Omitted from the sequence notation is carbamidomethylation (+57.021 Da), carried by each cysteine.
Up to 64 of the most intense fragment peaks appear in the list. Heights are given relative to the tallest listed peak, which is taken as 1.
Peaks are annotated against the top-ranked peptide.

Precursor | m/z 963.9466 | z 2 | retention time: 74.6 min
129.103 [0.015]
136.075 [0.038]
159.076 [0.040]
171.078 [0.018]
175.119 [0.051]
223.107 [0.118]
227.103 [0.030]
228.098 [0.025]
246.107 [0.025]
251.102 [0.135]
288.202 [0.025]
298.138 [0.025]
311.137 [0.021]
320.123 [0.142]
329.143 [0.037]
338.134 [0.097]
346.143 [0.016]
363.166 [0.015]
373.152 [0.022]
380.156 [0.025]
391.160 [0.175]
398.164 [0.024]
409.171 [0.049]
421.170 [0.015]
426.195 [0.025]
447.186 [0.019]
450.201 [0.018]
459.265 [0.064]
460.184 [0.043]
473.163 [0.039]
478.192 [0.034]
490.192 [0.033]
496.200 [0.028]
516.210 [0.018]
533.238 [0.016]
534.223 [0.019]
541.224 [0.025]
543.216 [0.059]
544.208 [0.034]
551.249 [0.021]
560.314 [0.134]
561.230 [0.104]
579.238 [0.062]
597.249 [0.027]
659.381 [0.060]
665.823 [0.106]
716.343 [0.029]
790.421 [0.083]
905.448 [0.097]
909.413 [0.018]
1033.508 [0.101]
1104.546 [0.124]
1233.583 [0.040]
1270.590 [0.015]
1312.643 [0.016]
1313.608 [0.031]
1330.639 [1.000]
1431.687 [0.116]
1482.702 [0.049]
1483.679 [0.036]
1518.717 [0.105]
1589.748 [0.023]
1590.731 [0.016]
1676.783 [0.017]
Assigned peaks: 1330.639 -> y12, 391.160 -> b4-H2O, 320.123 -> b3-H2O, 251.102 -> b2, 560.314 -> y5, 1104.546 -> y10, 223.107 -> a2, 1431.687 -> y13, 665.823 -> y12++, 1518.717 -> y14, 1033.508 -> y9, 905.448 -> y8, 338.134 -> b3, 790.421 -> y7, 459.265 -> y4, 579.238 -> b6-H2O, 659.381 -> y6, 175.119 -> y1, 409.171 -> b4, 159.076 -> internal SA, 1233.583 -> y11, 136.075 -> immonium Y, 329.143 -> internal EAQ, 478.192 -> b5-H2O, 1313.608 -> y12-NH3, 227.103 -> internal PE, 716.343 -> y13++, 496.200 -> b5, 597.249 -> b6, 228.098 -> internal SAS-H2O, 426.195 -> internal PEAQ, 298.138 -> internal PEA, 288.202 -> y2, 246.107 -> internal SAS, 541.224 -> internal PEAQD, 1589.748 -> y15, 447.186 -> internal DMVT, 1676.783 -> y16, 346.143 -> internal DMV
Peptide: SYSASTPEAQDMVTGNIR
Confidence: very strong
Other possibilities: nothing close
Mods: none; Calculated monoisotopic mass: 1925.8789 Da; Precursor error: -0.1 ppm; Cleavages seen: 15 of 17; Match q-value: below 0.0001; Measured neutral mass: 1925.879 Da

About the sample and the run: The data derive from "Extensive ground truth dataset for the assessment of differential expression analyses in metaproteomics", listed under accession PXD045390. Proteolytic enzyme: trypsin. Recorded with HCD fragmentation (instrument: Orbitrap Exploris 480).